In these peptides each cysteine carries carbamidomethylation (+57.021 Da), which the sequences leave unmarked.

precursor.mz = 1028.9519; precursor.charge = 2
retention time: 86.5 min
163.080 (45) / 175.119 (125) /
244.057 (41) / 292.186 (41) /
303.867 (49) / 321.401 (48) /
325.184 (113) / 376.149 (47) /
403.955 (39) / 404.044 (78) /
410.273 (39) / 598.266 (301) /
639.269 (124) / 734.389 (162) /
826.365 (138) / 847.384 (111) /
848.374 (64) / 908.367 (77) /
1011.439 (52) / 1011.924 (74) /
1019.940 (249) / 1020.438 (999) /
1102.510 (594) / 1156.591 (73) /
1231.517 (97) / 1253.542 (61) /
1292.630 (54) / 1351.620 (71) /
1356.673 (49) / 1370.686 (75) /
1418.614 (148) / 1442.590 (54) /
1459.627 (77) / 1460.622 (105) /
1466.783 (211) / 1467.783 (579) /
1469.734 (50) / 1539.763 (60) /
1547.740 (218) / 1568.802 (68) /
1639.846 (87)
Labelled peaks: {"y1": 175.119, "y4": 598.266, "b5": 639.269, "y6": 826.365, "b7-H2O": 848.374, "y14²⁺": 908.367, "b8-H2O": 1011.439, "parent-H2O²⁺": 1019.940, "parent-NH3²⁺": 1020.438, "b10": 1231.517, "y11": 1418.614, "b12-NH3": 1442.590, "b12": 1459.627, "b12 M+1": 1460.622}
Possible sequences:
1. QIPYDVQYSDIDYMER + a sodium ion in place of a proton (+21.982 Da) (site open) - toss-up, 40%
Precursor neutral mass: 2055.889 Da

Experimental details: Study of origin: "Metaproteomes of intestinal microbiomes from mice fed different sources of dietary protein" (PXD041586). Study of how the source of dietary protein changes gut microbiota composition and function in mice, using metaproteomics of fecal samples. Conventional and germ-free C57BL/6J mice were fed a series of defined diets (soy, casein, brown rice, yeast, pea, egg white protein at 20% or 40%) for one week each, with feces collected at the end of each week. Sample conditions: strain: C57BL/6J; material: feces; treatment: 20% casein protein diet. Peptides were produced with trypsin as the protease. The instrument in this experiment was Q Exactive HF; ions were fragmented by HCD.